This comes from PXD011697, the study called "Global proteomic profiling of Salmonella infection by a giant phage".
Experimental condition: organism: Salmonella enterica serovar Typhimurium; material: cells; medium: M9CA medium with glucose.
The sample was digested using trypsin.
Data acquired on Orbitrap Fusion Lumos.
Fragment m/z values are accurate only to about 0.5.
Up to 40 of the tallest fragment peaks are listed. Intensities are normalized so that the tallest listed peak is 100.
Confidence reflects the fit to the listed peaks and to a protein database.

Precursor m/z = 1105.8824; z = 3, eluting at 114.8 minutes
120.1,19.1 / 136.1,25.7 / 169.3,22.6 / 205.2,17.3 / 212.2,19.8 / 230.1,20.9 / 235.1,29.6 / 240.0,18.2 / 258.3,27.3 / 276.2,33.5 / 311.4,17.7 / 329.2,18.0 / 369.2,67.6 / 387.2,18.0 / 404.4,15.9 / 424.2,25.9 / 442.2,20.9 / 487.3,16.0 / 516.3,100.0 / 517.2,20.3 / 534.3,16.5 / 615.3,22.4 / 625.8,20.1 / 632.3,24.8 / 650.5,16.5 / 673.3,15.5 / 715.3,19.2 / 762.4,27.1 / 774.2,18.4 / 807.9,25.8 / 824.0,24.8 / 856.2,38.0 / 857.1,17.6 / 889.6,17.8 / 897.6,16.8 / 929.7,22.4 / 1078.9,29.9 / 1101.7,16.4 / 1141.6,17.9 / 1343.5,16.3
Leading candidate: QEAGM[+15.9949]VFQQFYLFPHLTALENVM[+15.9949]FGPLR
Probability: 0.90
Modifications: oxidation on M5 and oxidation on M23
Chemical formula: C154H227N37O41S2
Calculated monoisotopic mass: 3314.6257 Da
Precursor mass error: -0.1 ppm
Share of listed intensity explained: 49%
Residues the ladder does not order: Q1-E2, G4-V6, F7-Q9, F10-L12, H15-F24, G25-R28
Annotated peaks: {"120.1": "imm F", "136.1": "imm Y", "230.1": "a2", "240.0": "b2-H2O", "258.3": "b2", "329.2": "b3", "424.2": "y4-H2O", "442.2": "y4", "516.3": "b5-NH3", "517.2": "b5-NH3 iso1", "615.3": "b6-NH3", "632.3": "b6", "762.4": "b7-NH3", "807.9": "y14++", "856.2": "y15++", "929.7": "y16++", "1141.6": "y19++"}